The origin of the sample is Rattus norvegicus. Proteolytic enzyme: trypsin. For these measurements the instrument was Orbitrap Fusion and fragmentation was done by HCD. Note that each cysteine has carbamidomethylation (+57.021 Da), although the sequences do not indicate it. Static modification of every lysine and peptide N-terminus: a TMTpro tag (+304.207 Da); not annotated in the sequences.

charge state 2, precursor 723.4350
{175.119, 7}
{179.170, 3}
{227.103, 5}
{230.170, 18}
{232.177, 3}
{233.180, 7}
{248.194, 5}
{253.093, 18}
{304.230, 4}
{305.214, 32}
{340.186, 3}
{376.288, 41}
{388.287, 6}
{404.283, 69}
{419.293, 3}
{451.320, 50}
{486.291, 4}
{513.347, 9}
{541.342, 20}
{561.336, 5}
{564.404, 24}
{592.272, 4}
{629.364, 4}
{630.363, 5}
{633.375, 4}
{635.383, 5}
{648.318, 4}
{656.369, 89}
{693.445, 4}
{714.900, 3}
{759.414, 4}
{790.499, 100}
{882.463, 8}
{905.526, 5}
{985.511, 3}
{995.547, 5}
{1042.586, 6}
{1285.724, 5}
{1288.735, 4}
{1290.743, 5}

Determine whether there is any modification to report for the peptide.
Nope.

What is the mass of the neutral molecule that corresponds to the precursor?
The value is 1444.855 Da, the product of (m/z − 1.00728) and 2.

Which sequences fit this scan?
1) VHDPEIK, very high, 99%

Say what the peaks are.
ion	m/z
y1	451.32
y2	564.40
y3	693.45
y4	790.50
y5	905.53
y6	1042.59
b1	404.28
b2	541.34
b3	656.37
b5	882.46
b6	995.55
a1	376.29
a2	513.35
internal PE	227.10
internal HD	253.09
internal PEI	340.19
cleaved tag	305.21

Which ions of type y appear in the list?
y1, y2, y3, y4, y5 and y6.

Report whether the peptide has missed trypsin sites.
None were missed.

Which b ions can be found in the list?
b1, b2, b3, b5 and b6.